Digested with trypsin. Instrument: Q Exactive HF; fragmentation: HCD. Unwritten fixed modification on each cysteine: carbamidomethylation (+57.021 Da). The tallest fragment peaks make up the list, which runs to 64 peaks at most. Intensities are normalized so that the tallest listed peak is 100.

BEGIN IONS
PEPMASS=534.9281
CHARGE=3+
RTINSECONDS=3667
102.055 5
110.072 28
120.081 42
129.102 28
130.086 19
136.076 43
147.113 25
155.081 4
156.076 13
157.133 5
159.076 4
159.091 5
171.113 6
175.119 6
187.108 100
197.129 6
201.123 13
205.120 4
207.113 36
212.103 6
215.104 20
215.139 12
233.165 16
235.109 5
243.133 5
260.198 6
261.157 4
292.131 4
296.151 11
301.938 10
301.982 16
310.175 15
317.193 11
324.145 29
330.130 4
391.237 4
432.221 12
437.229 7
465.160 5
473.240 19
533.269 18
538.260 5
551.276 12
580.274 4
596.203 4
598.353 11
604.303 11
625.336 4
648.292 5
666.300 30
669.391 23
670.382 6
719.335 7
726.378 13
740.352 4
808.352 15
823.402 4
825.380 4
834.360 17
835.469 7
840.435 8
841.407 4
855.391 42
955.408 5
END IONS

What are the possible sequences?
HWINDPNGPVYYK
Match confidence: almost certain

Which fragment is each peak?
147.113: y1, 310.175: y2, 473.240: y3, 726.378: y6, 840.435: y7, 324.145: b2, 437.229: b3, 551.276: b4, 666.300: b5, 129.102: y1-H2O, 130.086: y1-NH3, 823.402: y7-NH3, 533.269: b4-H2O, 648.292: b5-H2O, 296.151: a2, 110.072: imm H, 136.076: imm Y, 159.091: imm W

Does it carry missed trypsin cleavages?
None present.

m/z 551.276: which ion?
m/z 551.276 is assigned as b4, that is, the first 4 residues (HWIN), charge 1+.